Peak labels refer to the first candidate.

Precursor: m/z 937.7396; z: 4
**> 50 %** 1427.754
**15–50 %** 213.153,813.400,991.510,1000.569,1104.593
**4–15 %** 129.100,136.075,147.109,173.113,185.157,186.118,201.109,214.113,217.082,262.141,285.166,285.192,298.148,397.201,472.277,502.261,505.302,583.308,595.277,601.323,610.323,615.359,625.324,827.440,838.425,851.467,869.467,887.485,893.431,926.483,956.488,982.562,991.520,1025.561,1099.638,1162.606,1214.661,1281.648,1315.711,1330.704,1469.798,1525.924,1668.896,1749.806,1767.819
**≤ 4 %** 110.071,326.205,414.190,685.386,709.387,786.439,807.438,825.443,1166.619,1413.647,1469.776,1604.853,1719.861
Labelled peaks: imm. H 110.071, imm. Y 136.075, internal-DT 217.082, y2 262.141, y4 472.277, y5-H2O 583.308, y5 601.323, internal-PPAHVL 615.359, b6 685.386, b7 786.439, y7 813.400, b8-H2O 869.467, b8 887.485, y8 926.483, b9-H2O 982.562, b9 1000.569, y9 1025.561, b10 1099.638, y10 1162.606, b11 1214.661, b12 1315.711, y12 1330.704, y13 1427.754, b14-H2O 1469.776, y16 1668.896
Proposed peptide: KIDLTNTTLVDTATYSAEAAAAVPPAHVLPDEPIDK (90%)
Mods: none
Calculated mass: 3746.9255 Da
Mass error: +1.0 ppm
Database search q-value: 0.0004
Precursor neutral mass: 3746.929 Da

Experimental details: Enzyme used for proteolysis: trypsin.